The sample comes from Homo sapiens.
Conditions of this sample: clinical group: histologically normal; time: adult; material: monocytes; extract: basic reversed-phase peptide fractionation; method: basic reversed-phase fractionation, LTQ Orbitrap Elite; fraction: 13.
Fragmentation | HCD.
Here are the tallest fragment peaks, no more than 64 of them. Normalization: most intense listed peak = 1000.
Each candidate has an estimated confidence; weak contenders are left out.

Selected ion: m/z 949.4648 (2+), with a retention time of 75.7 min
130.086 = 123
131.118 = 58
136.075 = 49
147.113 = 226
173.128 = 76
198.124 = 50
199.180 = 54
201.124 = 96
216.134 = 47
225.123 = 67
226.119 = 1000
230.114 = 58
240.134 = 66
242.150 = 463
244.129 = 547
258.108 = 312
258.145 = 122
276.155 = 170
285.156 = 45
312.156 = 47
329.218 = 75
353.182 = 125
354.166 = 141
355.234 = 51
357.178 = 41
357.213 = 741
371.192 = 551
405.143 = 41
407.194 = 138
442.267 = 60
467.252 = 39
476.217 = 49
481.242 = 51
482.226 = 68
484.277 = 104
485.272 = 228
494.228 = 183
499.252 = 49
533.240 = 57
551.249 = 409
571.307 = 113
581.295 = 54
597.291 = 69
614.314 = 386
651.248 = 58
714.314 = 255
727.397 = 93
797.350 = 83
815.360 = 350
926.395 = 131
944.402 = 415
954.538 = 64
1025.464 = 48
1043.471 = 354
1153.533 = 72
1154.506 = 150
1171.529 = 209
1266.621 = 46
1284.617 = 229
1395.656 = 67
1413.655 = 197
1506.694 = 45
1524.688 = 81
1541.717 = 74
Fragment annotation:
ion	m/z
y(1)	147.113
y(2)	276.155
y(3)	407.194
y(4)	494.228
y(5)	551.249
y(6)	714.314
y(7)	815.360
y(8)	944.402
y(9)	1043.471
y(10)	1171.529
y(11)	1284.617
y(12)	1413.655
y(13)	1541.717
b(2)	244.129
b(3)	357.213
b(4)	485.272
b(5)	614.314
b(6)	727.397
y(1)-NH3	130.086
y(2)-H2O	258.145
y(4)-H2O	476.217
y(5)-H2O	533.240
y(7)-H2O	797.350
y(8)-H2O	926.395
y(9)-H2O	1025.464
y(10)-NH3	1154.506
y(12)-H2O	1395.656
y(13)-NH3	1524.688
b(2)-H2O	226.119
b(5)-NH3	597.291
a(2)	216.134
a(3)	329.218
internal QE-CO	230.114
internal LQ	242.150
internal QE	258.108
internal LQE-H2O	353.182
internal ILQ	355.234
internal QVE	357.178
internal LQE	371.192
internal GSME	405.143
internal ILQE	484.277
internal QELQ	499.252
Imm-Y	136.075
Match: (+43.01)-SILQELQVETYGSMEK
Chance of being right: 0.99
Modified residues: carbamylation on the N-terminus
Calculated mass: 1896.9139 Da
Error: +0.6 ppm
Share of listed intensity explained: 87%
Protein match: 26S proteasome non-ATPase regulatory subunit 12 (PSMD12, O00232)
Location: 164-179
Protein's organism: Homo sapiens
Neutral mass: 1896.915 Da